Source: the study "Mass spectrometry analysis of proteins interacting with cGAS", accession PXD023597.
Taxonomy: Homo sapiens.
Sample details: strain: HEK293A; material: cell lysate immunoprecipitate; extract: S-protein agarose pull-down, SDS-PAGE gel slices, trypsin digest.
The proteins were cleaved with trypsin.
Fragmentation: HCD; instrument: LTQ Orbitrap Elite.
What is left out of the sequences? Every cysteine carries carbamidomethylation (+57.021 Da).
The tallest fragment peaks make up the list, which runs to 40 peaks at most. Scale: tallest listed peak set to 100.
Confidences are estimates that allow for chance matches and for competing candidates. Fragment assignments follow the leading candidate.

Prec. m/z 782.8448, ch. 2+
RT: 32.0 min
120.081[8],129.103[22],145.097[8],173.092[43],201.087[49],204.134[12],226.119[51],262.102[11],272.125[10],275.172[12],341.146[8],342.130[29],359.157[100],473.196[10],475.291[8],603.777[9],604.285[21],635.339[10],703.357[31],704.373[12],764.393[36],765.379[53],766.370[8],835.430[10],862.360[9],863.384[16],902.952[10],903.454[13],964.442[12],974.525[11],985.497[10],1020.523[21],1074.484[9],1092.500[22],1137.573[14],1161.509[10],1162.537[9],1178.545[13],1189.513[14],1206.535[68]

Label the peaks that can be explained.
359.157 → y3
1206.535 → b10
226.119 → PQ internal
173.092 → b2
703.357 → b6
342.130 → y3-NH3
1092.500 → b9
604.285 → b5
863.384 → b7
1189.513 → b10-NH3
1178.545 → a10
964.442 → b8
262.102 → y2
473.196 → y4
1074.484 → b9-H2O
603.777 → b10++
341.146 → y3-H2O
145.097 → a2
120.081 → immonium F

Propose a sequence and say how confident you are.
* TAFFHVCTQNPQD	99%

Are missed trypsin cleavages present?
The peptide contains none.

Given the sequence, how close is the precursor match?
m/z (calc) = 782.8461; error = -1.6 ppm.

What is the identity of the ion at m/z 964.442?
The signal at m/z 964.442 corresponds to b8, namely the first 8 residues (TAFFHVCT), charge 1+.